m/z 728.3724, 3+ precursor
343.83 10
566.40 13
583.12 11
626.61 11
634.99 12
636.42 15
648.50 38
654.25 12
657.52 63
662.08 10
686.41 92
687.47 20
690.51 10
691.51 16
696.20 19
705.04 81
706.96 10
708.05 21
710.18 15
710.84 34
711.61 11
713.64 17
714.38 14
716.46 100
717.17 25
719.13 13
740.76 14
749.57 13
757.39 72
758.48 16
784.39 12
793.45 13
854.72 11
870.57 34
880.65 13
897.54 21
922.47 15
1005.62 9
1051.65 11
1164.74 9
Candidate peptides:
  QGIENEILSNNTLAPEDAVR, probability 90%
Mods: none
Calculated mass: 2182.0866 Da
Mass error: +4.0 ppm
Protein's organism: Clostridioides difficile
Neutral mass: 2182.095 Da
What each peak is: [(343.83, "y_6^2"), (634.99, "y_12-H2O^2"), (648.50, "b_12-H2O^2"), (654.25, "b_6-NH3"), (657.52, "b_12^2"), (686.41, "y_6"), (687.47, "y_6 M+1"), (705.04, "b_13-H2O^2"), (749.57, "b_14^2"), (757.39, "y_7"), (758.48, "y_7 M+1"), (784.39, "b_7"), (870.57, "y_8"), (897.54, "b_8")]

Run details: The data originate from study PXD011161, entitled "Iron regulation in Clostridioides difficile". The sample analysed here came from Clostridioides difficile 050-P50-2011. The sample: material: cells (cytoplasmic proteome); genotype: wild type; treatment: high iron; dose: 15 µM iron; time: exponential growth phase; medium: Clostridium difficile minimal medium (CDMM). Protease used: trypsin. Spectra were recorded on LTQ Orbitrap Elite using CID fragmentation. Expect fragment mass errors of up to 0.5 m/z.